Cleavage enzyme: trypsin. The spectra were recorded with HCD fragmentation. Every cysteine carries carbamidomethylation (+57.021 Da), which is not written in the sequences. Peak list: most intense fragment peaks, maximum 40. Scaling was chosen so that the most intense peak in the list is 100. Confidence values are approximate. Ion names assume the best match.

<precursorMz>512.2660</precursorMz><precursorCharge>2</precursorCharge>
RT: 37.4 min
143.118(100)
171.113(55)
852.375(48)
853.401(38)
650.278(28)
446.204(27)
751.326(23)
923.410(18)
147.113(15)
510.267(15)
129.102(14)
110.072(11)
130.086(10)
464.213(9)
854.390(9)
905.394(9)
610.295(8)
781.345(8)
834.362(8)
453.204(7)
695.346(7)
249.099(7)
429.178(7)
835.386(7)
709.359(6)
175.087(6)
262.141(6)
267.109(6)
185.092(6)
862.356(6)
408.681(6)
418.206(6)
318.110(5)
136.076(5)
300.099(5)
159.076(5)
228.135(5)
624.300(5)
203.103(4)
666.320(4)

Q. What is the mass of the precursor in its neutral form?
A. The neutral mass is 1022.517 Da, from (m/z − 1.00728) × 2.

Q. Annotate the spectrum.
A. y1 (147.113), y4 (510.267), y6 (695.346), b2 (171.113), b3 (228.135), y1-H2O (129.102), y1-NH3 (130.086), y8-H2O^2+ (418.206), a2 (143.118), int GT (159.076), int HE-H2O (249.099), int HE (267.109), Imm-H (110.072)

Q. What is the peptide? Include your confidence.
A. GLGTANPHEK
How sure: high

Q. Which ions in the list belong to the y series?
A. y1, y4 and y6.